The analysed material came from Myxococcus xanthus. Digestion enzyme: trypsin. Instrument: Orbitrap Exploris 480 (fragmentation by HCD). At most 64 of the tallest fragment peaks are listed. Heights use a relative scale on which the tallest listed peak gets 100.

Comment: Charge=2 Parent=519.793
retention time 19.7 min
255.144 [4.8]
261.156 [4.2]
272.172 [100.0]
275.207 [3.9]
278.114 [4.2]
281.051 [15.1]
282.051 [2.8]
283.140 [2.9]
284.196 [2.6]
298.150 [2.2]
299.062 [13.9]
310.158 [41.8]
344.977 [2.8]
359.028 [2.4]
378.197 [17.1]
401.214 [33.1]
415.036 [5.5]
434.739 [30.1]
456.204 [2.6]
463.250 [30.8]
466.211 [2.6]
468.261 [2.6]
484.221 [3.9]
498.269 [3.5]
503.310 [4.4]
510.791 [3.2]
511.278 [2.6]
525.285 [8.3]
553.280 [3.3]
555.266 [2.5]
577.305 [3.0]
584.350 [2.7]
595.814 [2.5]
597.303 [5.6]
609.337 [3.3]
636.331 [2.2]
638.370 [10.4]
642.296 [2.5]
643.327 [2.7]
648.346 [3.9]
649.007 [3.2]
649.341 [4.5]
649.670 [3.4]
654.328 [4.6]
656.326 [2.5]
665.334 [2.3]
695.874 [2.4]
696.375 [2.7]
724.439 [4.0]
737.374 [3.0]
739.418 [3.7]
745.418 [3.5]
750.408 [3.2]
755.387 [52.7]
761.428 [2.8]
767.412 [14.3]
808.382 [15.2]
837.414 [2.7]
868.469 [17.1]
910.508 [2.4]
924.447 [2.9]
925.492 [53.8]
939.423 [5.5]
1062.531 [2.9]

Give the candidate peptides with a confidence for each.
LGLK(bio)EPR, probability 90%

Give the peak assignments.
mz,ion
255.144,y2-NH3
272.172,y2
284.196,b3
378.197,y4^2+
401.214,y3
434.739,y5^2+
463.250,y6^2+
466.211,internal K(bio)E-H2O
468.261,internal LK(bio)
484.221,internal K(bio)E
510.791,p-H2O^2+
511.278,p-NH3^2+
525.285,internal GLK(bio)
597.303,internal LK(bio)E
638.370,b4
654.328,internal GLK(bio)E
737.374,y4-H2O
739.418,a5
755.387,y4
767.412,b5
868.469,y5
925.492,y6

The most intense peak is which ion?
m/z 272.172 is identified as y2, representing the last 2 residues (PR), charge 1+.

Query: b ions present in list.
b3, b4 and b5.

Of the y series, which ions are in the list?
y2, y3, y4, y5 and y6.